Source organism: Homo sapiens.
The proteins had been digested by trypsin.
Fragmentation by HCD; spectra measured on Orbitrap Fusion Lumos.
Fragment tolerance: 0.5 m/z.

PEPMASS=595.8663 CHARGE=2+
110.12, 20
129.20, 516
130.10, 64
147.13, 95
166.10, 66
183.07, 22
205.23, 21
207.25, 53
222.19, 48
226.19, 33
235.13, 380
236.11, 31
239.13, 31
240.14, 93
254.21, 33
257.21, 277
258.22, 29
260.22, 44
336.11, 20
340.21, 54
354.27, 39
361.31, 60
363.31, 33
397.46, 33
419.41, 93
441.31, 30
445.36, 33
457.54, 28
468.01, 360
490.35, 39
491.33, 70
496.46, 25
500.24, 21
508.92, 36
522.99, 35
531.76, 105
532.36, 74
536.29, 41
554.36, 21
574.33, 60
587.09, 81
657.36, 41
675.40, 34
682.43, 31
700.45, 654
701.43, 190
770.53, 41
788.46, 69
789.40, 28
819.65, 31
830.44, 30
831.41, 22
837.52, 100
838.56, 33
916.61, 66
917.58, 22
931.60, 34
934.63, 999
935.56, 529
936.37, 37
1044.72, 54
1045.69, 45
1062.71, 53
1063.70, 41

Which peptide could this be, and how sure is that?
KKPHPIETLK (prob. 0.99)

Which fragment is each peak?
m/z 110.12: imm(H)
m/z 129.20: y(1)-H2O
m/z 147.13: y(1)
m/z 239.13: b(2)-H2O
m/z 240.14: b(2)-NH3
m/z 257.21: b(2)
m/z 260.22: y(2)
m/z 354.27: b(3)
m/z 361.31: y(3)
m/z 419.41: y(7)²⁺
m/z 468.01: y(8)²⁺
m/z 490.35: y(4)
m/z 491.33: b(4)
m/z 531.76: y(9)²⁺
m/z 587.09: parent-H2O²⁺
m/z 682.43: y(6)-H2O
m/z 700.45: y(6)
m/z 830.44: b(7)
m/z 837.52: y(7)
m/z 838.56: y(7) isotope
m/z 916.61: y(8)-H2O
m/z 931.60: b(8)
m/z 934.63: y(8)
m/z 935.56: y(8) isotope
m/z 1062.71: y(9)
m/z 1063.70: y(9) isotope

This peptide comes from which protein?
Titin (TTN, Q8WZ42), residues 8330 to 8339.

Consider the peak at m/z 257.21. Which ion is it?
m/z 257.21, ion b(2), the first 2 residues (KK), charge 1+.